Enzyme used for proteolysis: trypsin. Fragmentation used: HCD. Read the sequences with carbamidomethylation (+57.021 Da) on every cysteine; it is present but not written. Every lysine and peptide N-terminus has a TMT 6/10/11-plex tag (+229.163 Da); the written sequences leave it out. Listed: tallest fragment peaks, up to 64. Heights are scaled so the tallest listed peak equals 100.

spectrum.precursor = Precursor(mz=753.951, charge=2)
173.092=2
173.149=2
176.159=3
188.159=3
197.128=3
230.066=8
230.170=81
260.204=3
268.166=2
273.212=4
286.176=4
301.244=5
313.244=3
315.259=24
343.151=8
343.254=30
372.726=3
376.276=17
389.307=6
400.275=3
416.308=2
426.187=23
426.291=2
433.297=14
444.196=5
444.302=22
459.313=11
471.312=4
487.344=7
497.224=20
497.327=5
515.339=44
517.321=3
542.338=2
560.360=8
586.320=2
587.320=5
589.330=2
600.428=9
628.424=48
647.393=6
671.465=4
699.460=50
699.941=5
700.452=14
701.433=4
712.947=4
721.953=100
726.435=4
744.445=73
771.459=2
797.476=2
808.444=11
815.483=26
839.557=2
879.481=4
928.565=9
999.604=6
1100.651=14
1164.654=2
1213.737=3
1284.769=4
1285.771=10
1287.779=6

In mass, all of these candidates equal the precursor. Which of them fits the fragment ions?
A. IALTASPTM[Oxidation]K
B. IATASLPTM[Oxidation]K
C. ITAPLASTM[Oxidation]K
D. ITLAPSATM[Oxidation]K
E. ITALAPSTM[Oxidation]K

It is E, ITALAPSTM[Oxidation]K.

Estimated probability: 95%
Peak identities:
230.170: intact tag
268.166: internal TAL-H2O
286.176: internal TAL
315.259: a1
343.254: b1
376.276: y1
416.308: a2
426.291: b2-H2O
444.302: b2
459.313: y2-CH4SO
487.344: a3
497.327: b3-H2O
515.339: b3
560.360: y3-CH4SO
600.428: a4
628.424: b4
647.393: y4-CH4SO
671.465: a5
699.460: b5
721.953: p-CH4SO++
744.445: y5-CH4SO
808.444: y5
815.483: y6-CH4SO
879.481: y6
928.565: y7-CH4SO
999.604: y8-CH4SO
1100.651: y9-CH4SO
1164.654: y9